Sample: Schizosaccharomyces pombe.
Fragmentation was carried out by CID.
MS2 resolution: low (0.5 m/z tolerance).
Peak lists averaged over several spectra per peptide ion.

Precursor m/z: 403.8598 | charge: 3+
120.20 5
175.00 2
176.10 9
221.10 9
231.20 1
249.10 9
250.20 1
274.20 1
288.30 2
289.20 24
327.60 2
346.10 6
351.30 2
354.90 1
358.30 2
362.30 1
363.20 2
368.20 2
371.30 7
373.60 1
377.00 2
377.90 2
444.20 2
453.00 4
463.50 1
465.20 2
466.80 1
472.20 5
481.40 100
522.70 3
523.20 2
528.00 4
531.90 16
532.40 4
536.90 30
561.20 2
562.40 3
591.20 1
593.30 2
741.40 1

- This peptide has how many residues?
  Residues: 11.

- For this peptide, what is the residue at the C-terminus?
  Arginine (R).

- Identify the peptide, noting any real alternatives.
  FTGYSGPHSTR, secure, 99%

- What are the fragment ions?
  175.00 y1; 221.10 a2; 249.10 b2; 289.20 b3-NH3; 327.60 y6 2+; 346.10 y3-NH3; 371.30 y7 2+; 453.00 y8 2+; 472.20 y9-H2O 2+; 481.40 y9 2+; 522.70 y10-H2O 2+; 531.90 y10 2+

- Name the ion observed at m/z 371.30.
  At m/z 371.30 the ion is y7 2+, which denotes the last 7 residues (SGPHSTR), charge 2+.